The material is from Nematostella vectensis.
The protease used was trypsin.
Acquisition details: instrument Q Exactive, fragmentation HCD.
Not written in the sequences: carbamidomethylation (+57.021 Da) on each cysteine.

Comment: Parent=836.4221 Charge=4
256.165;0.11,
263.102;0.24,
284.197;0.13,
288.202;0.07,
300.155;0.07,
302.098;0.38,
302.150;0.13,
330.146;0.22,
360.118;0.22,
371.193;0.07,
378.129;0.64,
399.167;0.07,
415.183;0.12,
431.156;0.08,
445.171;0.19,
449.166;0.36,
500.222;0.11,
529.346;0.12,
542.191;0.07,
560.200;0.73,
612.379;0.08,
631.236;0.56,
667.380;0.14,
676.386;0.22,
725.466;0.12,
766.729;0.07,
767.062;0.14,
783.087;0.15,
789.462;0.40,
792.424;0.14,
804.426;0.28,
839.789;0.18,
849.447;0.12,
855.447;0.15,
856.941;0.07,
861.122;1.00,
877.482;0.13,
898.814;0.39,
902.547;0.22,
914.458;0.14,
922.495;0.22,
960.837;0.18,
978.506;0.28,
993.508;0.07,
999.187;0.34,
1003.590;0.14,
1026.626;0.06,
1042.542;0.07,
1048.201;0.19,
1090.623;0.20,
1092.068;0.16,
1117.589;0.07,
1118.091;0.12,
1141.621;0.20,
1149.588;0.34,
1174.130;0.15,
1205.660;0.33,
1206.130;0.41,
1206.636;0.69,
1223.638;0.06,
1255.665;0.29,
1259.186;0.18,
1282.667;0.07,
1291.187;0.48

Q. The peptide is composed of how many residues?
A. The peptide has 29 residues.

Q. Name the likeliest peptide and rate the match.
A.
- EAFDDAIAVLDNLKDESYKDSTLIM(ox)QLLR (firm)

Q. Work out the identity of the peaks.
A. 861.122 (y22+++); 560.200 (b5-H2O); 1206.636 (y20++ isotope); 378.129 (internal-FDD); 631.236 (b6-H2O); 1291.187 (y22++); 1206.130 (y20++); 789.462 (y6); 898.814 (y23+++); 302.098 (internal-DDA); 449.166 (internal-AFDD); 999.187 (y26+++); 1149.588 (y19++); 1205.660 (y10); 1255.665 (y21++); 804.426 (y20+++); 978.506 (y16++); 263.102 (internal-FD); 922.495 (y24+++); 676.386 (y5); 902.547 (y7); 330.146 (b3-H2O); 1090.623 (y9); 445.171 (b4-H2O); 1048.201 (y27+++); 960.837 (y25+++); 1259.186 (y22-CH4SO++); 1092.068 (y18++); 1174.130 (y20-CH4SO++); 914.458 (y15++); 767.062 (y19+++ isotope); 792.424 (y13++); 1003.590 (y8); 667.380 (y11++); 284.197 (internal-IAV); 415.183 (internal-DDAI); 529.346 (y4); 1118.091 (y19-CH4SO++ isotope); 725.466 (y6-CH4SO); 256.165 (internal-AIA); 612.379 (y5-CH4SO); 300.155 (internal-DAI); 1117.589 (y19-CH4SO++); 856.941 (y14++); 766.729 (y19+++); 371.193 (internal-DAIA); 1282.667 (y22-NH3++); 288.202 (y2); 1026.626 (y9-CH4SO)

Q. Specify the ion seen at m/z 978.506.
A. The annotation at m/z 978.506 is y16++, which stands for the last 16 residues (KDESYKDSTLIMQLLR), charge 2+.

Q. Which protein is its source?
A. 14-3-3 domain-containing protein (NEMVEDRAFT_v1g165473, A7S252), residues 202 to 230.